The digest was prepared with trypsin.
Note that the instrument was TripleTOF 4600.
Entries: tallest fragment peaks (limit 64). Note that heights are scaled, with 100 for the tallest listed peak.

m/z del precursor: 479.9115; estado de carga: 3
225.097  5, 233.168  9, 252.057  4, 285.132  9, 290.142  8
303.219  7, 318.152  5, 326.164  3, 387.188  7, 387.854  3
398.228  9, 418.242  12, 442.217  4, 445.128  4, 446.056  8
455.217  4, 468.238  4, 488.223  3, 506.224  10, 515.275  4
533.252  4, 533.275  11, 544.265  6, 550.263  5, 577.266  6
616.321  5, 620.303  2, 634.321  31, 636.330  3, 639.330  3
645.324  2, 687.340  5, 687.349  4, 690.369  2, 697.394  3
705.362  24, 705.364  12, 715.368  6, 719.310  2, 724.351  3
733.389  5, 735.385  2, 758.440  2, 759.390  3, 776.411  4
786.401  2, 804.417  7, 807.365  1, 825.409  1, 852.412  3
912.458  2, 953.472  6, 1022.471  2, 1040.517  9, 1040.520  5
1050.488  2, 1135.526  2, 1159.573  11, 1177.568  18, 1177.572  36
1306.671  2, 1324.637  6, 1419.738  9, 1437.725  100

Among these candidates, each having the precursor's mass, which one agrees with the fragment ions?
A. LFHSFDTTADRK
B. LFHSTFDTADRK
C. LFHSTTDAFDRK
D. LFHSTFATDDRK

Chosen: D (LFHSTFATDDRK).

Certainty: secure
Annotated peaks: a2 = 233.168 | y2 = 303.219 | b3 = 398.228 | y3 = 418.242 | y11^3 = 442.217 | y8-H2O^2 = 468.238 | y4 = 533.275 | y5-H2O = 616.321 | y5 = 634.321 | y6-H2O = 687.340 | y6 = 705.362 | b6-H2O = 715.368 | b6 = 733.389 | b7-H2O = 786.401 | b7 = 804.417 | y7 = 852.412 | y8 = 953.472 | y9 = 1040.517 | b10 = 1135.526 | y10-H2O = 1159.573 | y10 = 1177.568 | y11 = 1324.637 | prec = 1437.725